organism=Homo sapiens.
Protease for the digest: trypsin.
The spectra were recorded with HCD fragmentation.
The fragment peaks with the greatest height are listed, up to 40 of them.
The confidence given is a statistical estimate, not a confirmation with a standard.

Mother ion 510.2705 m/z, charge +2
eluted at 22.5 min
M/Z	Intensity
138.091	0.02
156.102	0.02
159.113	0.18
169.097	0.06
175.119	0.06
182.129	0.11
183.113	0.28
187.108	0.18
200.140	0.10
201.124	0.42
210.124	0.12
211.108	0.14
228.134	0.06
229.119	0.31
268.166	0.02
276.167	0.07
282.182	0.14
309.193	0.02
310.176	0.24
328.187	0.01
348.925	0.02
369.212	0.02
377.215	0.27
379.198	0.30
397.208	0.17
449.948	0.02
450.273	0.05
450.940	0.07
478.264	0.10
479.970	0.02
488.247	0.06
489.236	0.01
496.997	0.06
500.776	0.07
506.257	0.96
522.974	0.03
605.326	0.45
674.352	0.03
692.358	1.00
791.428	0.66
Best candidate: Q(deam)VVSVETTR
Reliability: near certain
Modified residues: deamidation on Q1
Calculated mass: 1018.5295 Da
Precursor error: -3.0 ppm
Backbone bonds with an ion: 7 of 8
Protein: Echinoderm microtubule-associated protein-like 1 (EML1, O00423)
Residues: 706-714
Marked peaks:
internal VS-28: 159.113
internal VS-18: 169.097
y1: 175.119
internal VS: 187.108
a2: 201.124
b2-18: 211.108
b2: 229.119
y2: 276.167
b3-18: 310.176
b3: 328.187
y3: 377.215
b4-18: 397.208
y4-18: 488.247
y4-17: 489.236
y4: 506.257
y5: 605.326
y6-18: 674.352
y6: 692.358
y7: 791.428